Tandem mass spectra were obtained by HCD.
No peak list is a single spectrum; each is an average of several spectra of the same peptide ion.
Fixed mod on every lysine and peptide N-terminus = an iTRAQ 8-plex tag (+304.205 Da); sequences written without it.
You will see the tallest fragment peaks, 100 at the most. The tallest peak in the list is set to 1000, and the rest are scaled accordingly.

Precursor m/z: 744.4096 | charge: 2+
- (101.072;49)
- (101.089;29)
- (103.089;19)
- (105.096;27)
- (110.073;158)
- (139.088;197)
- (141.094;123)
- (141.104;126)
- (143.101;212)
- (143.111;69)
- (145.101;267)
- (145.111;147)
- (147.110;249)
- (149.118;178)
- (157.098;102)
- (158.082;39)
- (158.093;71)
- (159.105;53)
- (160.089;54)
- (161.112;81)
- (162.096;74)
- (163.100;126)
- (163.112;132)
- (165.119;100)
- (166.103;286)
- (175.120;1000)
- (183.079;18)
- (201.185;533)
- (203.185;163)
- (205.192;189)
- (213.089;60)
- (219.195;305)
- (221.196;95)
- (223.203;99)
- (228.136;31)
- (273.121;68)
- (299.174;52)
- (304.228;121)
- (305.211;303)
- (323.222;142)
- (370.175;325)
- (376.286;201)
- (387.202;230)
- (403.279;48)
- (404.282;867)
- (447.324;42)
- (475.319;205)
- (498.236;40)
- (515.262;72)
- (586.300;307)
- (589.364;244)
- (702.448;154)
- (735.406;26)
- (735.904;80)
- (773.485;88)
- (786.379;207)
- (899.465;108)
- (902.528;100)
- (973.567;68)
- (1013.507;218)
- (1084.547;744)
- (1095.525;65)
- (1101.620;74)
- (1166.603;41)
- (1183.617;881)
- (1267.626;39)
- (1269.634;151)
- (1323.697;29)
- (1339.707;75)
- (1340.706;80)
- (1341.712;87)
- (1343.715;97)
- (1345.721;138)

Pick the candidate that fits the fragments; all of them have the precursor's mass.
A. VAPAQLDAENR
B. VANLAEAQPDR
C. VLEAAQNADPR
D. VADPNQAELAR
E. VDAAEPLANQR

B

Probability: 0.99
Matched peaks: 101.072 imm Q, 158.093 y1-NH3, 175.120 y1, 213.089 PD internal, 228.136 NL internal, 273.121 y2-NH3, 299.174 ANL internal, 305.211 intact tag, 370.175 y3-NH3, 376.286 a1, 387.202 y3, 404.282 b1, 447.324 a2, 475.319 b2, 498.236 y4-NH3, 515.262 y4, 586.300 y5, 589.364 b3, 702.448 b4, 735.406 precursor-H2O^2+, 735.904 precursor-NH3^2+, 773.485 b5, 786.379 y7, 899.465 y8, 902.528 b6, 973.567 b7, 1013.507 y9, 1084.547 y10, 1101.620 b8